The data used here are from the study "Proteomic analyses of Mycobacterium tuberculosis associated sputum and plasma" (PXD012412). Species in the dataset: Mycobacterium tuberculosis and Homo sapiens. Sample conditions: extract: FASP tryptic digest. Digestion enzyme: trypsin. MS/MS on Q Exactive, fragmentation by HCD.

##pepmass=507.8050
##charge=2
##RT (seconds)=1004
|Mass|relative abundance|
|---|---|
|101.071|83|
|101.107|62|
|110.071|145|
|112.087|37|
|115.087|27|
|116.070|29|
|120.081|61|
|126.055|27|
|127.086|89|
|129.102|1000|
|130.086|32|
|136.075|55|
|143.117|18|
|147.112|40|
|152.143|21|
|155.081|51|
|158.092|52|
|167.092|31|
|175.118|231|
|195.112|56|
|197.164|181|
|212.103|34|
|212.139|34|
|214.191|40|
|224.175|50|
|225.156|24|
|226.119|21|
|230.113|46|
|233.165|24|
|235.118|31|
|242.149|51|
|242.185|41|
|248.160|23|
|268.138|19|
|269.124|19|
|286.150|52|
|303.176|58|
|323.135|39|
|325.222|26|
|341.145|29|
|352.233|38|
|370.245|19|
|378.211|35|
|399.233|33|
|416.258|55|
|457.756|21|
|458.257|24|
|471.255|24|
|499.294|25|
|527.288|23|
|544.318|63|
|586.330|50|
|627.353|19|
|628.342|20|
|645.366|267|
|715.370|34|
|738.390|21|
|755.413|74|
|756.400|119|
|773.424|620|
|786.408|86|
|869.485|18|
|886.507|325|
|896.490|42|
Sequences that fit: {"KIQTQLQR": "near certain"}
Share of listed intensity explained: 52%
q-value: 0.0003
Protein match: Aminopeptidase N (ANPEP, P15144)
Species: Homo sapiens
Matched peaks: 175.118 y1 | 303.176 y2 | 416.258 y3 | 544.318 y4 | 645.366 y5 | 773.424 y6 | 886.507 y7 | 242.185 b2 | 370.245 b3 | 158.092 y1-17 | 286.150 y2-17 | 399.233 y3-17 | 527.288 y4-17 | 627.353 y5-18 | 628.342 y5-17 | 755.413 y6-18 | 756.400 y6-17 | 378.211 y6-18(2+) | 869.485 y7-17 | 224.175 b2-18 | 225.156 b2-17 | 352.233 b3-18 | 101.107 a1 | 214.191 a2 | 499.294 parent-17(2+) | 212.103 int(QT-18) | 230.113 int(QT) | 242.149 int(IQ) | 471.255 int(IQTQ) | 101.071 Q immonium | 112.087 R-17 immonium